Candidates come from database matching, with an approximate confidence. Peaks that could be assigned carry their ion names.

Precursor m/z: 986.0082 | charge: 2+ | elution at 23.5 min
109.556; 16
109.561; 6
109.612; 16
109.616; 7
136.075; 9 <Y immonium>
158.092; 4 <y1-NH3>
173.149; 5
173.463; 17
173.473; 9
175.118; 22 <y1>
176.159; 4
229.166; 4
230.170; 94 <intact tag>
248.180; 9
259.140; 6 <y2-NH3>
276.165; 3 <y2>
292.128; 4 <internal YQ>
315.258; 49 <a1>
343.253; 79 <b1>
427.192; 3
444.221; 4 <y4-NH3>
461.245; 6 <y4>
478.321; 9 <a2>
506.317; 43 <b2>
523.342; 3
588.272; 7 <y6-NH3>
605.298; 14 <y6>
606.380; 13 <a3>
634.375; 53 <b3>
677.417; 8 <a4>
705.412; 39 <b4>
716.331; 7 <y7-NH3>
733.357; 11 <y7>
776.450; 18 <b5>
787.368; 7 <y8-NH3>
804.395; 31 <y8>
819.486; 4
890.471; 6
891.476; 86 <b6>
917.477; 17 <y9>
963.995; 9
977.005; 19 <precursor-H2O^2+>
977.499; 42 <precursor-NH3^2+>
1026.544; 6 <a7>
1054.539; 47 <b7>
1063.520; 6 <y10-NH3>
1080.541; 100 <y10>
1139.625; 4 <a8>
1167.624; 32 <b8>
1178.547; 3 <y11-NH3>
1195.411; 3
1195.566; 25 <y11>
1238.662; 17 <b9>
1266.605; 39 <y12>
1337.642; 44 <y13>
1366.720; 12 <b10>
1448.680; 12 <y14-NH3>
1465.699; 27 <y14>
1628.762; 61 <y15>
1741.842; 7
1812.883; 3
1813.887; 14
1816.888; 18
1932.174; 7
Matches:
  (tmt)-IYQAADYIAQGSGQTR: 99%
Mods: a TMT 6/10/11-plex tag on the N-terminus
Monoisotopic mass: 1970.0060 Da
Precursor mass error: -2.1 ppm
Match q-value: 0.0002
Observed mass: 1970.002 Da
Order not shown by the fragments: G11-S12, G13-Q14

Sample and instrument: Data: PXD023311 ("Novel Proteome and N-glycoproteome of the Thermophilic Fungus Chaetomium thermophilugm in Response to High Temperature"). In terms of species, the sample is from Thermochaetoides thermophila. Sample conditions: strain: CGMCC 3.17990; material: mycelium; medium: CCM medium; time: 3 days growth; temperature: 30, 50 and 55 °C mixed in one TMT set; fraction: 15. Digestion enzyme: trypsin. Spectra were recorded on Q Exactive Plus using HCD fragmentation.